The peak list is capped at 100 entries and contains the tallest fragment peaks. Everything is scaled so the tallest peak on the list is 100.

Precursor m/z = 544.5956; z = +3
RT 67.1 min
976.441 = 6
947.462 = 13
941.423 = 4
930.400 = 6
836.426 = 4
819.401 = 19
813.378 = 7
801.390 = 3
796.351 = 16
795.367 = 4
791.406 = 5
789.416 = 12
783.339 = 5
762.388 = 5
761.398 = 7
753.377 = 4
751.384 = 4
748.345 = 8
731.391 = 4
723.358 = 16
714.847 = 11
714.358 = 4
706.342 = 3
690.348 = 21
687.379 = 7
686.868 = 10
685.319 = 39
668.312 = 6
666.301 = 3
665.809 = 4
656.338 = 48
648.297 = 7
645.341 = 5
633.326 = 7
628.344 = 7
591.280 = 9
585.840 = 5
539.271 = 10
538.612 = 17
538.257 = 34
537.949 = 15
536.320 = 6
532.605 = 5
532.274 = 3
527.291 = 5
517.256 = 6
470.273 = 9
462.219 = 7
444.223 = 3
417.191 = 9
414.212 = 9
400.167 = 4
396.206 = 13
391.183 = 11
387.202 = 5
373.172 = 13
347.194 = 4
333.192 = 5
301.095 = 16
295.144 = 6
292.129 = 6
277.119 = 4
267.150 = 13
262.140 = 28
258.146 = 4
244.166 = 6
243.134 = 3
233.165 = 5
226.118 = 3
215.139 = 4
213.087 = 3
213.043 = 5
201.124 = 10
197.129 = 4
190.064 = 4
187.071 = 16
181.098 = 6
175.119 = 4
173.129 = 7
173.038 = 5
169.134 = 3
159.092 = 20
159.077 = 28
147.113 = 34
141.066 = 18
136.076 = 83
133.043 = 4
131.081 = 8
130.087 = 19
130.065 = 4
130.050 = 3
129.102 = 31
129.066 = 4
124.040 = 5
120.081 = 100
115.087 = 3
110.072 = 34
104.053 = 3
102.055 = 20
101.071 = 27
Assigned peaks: immonium Q = 101.071; immonium E = 102.055; immonium F = 120.081; y1-H2O = 129.102; y1-NH3 = 130.087; immonium Y = 136.076; y1 = 147.113; a2 = 159.077; b2 = 187.071; IE-CO internal = 215.139; IE internal = 243.134; y2 = 262.140; FF-CO internal = 267.150; FE internal = 277.119; YQ internal = 292.129; FF internal = 295.144; y3-H2O = 373.172; y3 = 391.183; b4 = 414.212; EARI internal = 470.273; b5 = 527.291; y4 = 538.257; a6 = 628.344; b6 = 656.338; y5 = 685.319; y11-H2O^2 = 714.358; y11-NH3^2 = 714.847; y11^2 = 723.358; a7 = 791.406; y6-H2O = 795.367; y6-NH3 = 796.351; b7-H2O = 801.390; y6 = 813.378; b7 = 819.401; b8 = 947.462; y7 = 976.441
Top candidate: GEARIEYQFFEDK (very high)
Modifications: none
Formula: C74H106N18O24
Precursor mass error: +1.4 ppm
Bond coverage: 10 of 12
Taxon: Mus musculus
Stretches of unproven order: G1-E2, A3-R4

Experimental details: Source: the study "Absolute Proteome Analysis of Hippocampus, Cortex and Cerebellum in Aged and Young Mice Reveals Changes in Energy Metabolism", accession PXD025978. The sample was sourced from Mus musculus. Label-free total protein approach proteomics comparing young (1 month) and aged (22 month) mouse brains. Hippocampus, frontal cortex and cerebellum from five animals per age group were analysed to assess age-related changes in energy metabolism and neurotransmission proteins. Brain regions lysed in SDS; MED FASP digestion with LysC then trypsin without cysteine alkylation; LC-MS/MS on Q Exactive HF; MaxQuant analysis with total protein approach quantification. Sample conditions: strain: C57BL/10J; extract: SDS lysate, MED FASP LysC and trypsin digest. The proteins had been digested by trypsin. Setup: Q Exactive HF, HCD.